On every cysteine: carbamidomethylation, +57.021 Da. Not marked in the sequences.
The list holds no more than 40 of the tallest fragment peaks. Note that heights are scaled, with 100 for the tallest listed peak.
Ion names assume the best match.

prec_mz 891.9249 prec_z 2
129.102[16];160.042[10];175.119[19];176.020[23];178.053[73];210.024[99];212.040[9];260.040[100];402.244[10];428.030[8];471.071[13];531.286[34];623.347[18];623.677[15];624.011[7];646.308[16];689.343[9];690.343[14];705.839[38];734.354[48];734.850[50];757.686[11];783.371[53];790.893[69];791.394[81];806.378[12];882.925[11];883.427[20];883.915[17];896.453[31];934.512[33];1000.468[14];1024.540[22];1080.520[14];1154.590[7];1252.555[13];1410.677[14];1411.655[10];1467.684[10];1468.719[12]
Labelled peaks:
* 175.119 = y1 +R
* 402.244 = y3 +NL
* 531.286 = y4 +E
* 646.308 = y5 +D
* 783.371 = y6 +H
* 896.453 = y7 +I
* 1024.540 = y8 +K
* 1410.677 = y11 +PCE
* 705.839 = y11++
* 1467.684 = y12 +G
* 734.354 = y12++
* 790.893 = y13++ +L
* 1000.468 = b9
* 1252.555 = b11 +HD
* 882.925 = precursor-H2O++
* 734.850 = y12++ M+1
* 791.394 = y13++ M+1
* 883.427 = precursor-H2O++ M+1
Leading candidate: SDLGPCEKIHDENLR
Assignment confidence: near certain
Next best: n/a
Modifications: only the fixed ones; Elemental formula: C73H119N23O27S; Error: -0.8 ppm; Share of listed intensity explained: 51%; Precursor neutral mass: 1781.835 Da

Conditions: The study covers Homo sapiens and Mus musculus. Protease used: trypsin. The mass spectrometer was Q Exactive.